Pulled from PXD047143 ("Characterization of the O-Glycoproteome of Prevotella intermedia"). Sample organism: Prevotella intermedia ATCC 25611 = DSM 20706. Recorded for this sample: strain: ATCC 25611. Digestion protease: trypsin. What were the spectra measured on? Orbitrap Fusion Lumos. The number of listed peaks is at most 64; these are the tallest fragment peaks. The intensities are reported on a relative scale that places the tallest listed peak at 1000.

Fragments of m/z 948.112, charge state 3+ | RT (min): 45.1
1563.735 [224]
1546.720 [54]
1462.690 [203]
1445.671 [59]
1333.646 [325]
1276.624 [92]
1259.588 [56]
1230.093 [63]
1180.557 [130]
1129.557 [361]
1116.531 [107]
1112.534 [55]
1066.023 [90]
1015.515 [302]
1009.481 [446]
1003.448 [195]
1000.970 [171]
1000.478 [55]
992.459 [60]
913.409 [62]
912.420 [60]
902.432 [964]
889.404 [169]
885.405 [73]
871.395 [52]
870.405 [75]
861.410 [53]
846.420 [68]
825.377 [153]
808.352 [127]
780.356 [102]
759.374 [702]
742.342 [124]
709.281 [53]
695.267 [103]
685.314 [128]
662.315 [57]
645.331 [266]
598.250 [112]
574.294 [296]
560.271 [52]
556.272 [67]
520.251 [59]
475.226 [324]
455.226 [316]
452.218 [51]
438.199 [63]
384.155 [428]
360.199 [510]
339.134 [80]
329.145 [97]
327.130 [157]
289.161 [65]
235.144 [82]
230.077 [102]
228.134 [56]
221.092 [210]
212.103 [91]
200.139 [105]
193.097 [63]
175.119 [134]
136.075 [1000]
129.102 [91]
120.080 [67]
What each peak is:
120.080 imm(F)
136.075 imm(Y)
175.119 y1
193.097 a2
200.139 int. NL-CO
212.103 int. PN
221.092 b2
228.134 int. NL
230.077 int. DN
289.161 y2
329.145 int. VDN
360.199 y3
384.155 b3
475.226 y4
574.294 y5
598.250 b5
645.331 y6
695.267 b6-NH3
742.342 y7-NH3
759.374 y7
808.352 b7-NH3
825.377 b7
870.405 y8-H2O
871.395 y8-NH3
912.420 b16-H2O^2
1000.478 y18-H2O^2
1000.970 y18-NH3^2
1009.481 y18^2
1066.023 y19^2
1180.557 y21^2
1230.093 y22^2
Proposed peptide: YGYVDNLPNEKTEGFNIENAVDANR 99%
Calculated mass: 2841.3206 Da; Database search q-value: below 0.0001; Residues the ladder does not order: Y1-G2, P8-E18